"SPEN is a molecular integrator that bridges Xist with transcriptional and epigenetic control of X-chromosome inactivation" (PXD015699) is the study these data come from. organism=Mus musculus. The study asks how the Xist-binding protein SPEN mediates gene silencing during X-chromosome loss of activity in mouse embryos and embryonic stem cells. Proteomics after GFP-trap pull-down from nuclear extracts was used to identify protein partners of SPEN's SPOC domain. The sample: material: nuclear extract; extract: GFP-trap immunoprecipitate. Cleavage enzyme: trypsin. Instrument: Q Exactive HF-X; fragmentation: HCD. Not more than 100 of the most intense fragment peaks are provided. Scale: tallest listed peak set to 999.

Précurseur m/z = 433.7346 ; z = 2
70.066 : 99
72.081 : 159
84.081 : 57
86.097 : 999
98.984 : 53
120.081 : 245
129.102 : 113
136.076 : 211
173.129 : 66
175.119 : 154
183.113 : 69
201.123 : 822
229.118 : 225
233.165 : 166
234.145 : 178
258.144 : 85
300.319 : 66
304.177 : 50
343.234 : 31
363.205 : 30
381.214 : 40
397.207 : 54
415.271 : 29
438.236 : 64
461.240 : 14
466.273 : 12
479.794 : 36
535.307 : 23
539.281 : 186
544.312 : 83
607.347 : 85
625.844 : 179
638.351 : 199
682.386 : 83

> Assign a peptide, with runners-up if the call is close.
DLVTGFSK
Posterior probability: 99%

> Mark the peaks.
86.097 L/I immonium; 201.123 a2; 120.081 F immonium; 229.118 b2; 638.351 y6; 539.281 y5; 234.145 y2; 72.081 V immonium; 129.102 y1-18; 258.144 internal VTG; 438.236 y4; 84.081 K-17 immonium; 381.214 y3; 363.205 y3-18

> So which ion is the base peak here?
m/z 86.097 represents L/I immonium, namely the immonium ion of leucine or isoleucine.